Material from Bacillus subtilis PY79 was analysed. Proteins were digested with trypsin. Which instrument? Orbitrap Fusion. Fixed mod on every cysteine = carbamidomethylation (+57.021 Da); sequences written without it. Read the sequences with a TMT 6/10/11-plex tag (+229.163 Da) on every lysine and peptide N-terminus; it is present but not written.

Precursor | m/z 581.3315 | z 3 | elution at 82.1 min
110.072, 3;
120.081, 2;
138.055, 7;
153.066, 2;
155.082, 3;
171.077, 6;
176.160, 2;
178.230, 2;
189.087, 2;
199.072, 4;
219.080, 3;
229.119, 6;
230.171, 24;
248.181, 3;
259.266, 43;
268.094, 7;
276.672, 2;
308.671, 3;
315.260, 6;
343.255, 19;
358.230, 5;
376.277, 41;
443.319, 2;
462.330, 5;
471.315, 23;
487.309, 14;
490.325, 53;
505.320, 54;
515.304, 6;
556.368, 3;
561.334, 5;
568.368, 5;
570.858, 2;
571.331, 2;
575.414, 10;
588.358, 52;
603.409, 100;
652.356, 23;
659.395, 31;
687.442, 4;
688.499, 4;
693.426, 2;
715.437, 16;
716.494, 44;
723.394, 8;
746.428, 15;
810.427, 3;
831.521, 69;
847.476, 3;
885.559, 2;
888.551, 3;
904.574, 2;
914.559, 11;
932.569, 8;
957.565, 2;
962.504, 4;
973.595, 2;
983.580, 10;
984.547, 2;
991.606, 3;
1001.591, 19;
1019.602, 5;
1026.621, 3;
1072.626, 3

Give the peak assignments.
{"b3": 603.409, "b5": 831.521, "y2": 505.320, "b2": 490.325, "y3-CH4SO": 588.358, "b4": 716.494, "y1": 376.277, "y4-CH4SO": 659.395, "cleaved tag": 230.171, "y3": 652.356, "b7-H2O": 1001.591, "b1": 343.255, "y5-CH4SO": 746.428, "y2-H2O": 487.309, "b6-H2O": 914.559, "a3": 575.414, "y4": 723.394, "b6": 932.569, "internal-LD": 229.119, "internal-TS-H2O": 171.077, "a1": 315.260, "b7": 1019.602, "a2": 462.330, "a4": 688.499, "y7-CH4SO": 962.504, "y6-CH4SO": 847.476, "internal-AM(ox)": 219.080, "y5": 810.427, "b8-H2O": 1072.626, "a7": 991.606, "a6": 904.574, "Imm-F": 120.081, "internal-TS": 189.087}

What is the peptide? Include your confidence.
LFLLDTSAM(ox)EK
Chance of being right: 99%